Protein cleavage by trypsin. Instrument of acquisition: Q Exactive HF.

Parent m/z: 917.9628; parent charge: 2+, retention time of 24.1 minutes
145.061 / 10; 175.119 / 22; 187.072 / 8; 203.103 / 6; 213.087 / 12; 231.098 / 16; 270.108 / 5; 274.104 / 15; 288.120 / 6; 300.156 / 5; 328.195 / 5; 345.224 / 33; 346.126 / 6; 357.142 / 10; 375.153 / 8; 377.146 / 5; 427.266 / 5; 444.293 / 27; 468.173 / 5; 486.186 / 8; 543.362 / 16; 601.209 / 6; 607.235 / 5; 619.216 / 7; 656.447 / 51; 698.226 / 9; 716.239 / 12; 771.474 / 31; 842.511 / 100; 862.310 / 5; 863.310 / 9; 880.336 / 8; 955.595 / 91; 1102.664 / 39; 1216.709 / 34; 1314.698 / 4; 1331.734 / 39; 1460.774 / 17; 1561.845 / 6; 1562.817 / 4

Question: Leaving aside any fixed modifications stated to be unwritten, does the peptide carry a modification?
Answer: No.

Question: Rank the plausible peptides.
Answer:
  SGETEDNFIADLVVGLR | 99%

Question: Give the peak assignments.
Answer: 842.511 [y8] | 955.595 [y9] | 656.447 [y6] | 1331.734 [y12] | 1102.664 [y10] | 1216.709 [y11] | 345.224 [y3] | 771.474 [y7] | 444.293 [y4] | 175.119 [y1] | 1460.774 [y13] | 231.098 [int ET] | 543.362 [y5] | 274.104 [b3] | 213.087 [int ET-H2O] | 716.239 [b7-NH3] | 145.061 [b2] | 357.142 [b4-H2O] | 863.310 [b8-NH3] | 375.153 [b4] | 486.186 [b5-H2O] | 880.336 [b8] | 187.072 [int GE] | 619.216 [b6] | 601.209 [b6-H2O] | 346.126 [int TED] | 203.103 [int ET-CO] | 288.120 [int GET] | 270.108 [int GET-H2O] | 377.146 [int DNF] | 427.266 [y4-NH3] | 328.195 [y3-NH3] | 300.156 [int IAD] | 1314.698 [y12-NH3]

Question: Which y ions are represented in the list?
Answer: y1, y3, y4, y5, y6, y7, y8, y9, y10, y11, y12 and y13.

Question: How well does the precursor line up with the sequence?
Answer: The deviation from the calculated m/z of 917.9627 is +0.1 ppm.

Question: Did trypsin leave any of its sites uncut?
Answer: Missed cleavages: none.

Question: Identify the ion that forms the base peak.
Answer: The peak at m/z 842.511 is the ion y8, which here means the last 8 residues (ADLVVGLR), charge 1+.